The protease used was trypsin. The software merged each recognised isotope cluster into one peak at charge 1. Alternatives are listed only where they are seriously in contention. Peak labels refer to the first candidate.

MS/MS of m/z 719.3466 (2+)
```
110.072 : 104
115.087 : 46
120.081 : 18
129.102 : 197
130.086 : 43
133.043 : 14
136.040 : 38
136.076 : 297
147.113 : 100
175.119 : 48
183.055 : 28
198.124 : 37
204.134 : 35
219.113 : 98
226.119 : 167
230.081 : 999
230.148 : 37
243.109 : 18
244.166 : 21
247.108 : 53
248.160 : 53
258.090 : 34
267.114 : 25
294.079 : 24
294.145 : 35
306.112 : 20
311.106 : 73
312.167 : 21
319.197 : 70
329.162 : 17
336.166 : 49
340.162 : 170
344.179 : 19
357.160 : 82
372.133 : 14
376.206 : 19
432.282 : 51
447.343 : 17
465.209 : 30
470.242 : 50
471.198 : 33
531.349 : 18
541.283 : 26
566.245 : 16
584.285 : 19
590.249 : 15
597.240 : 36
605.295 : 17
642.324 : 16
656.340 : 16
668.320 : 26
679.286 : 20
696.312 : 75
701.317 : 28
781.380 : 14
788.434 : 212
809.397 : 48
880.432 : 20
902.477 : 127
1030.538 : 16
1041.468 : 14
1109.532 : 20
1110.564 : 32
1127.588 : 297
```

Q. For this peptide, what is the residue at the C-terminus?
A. K (lysine).

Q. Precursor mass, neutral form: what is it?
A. By the relation M = (m/z − 1.00728) × 2, M is 1436.679 Da.

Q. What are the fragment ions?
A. imm(Y) = 136.076; y10 = 1127.588; y7 = 788.434; y1-H2O = 129.102; int(PQN) = 340.162; y8 = 902.477; y1 = 147.113; int(PC(cam)V) = 357.160; int(PQNPC(cam)V) = 696.312; b2 = 311.106; y3 = 319.197; y2 = 248.160; b2-CH4SO = 247.108; y4 = 432.282; int(PC(cam)VI) = 470.242; y1-NH3 = 130.086; y2-H2O = 230.148; y10-NH3 = 1110.564; int(PC(cam)VIA) = 541.283; y5 = 531.349; int(PC(cam)VIAT) = 642.324; y9 = 1030.538; imm(C(cam)) = 133.043; int(NPC(cam)) = 372.133

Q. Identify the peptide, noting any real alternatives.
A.
1) YM(ox)PQNPC(cam)VIATK, 99%

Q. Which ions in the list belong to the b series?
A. b2.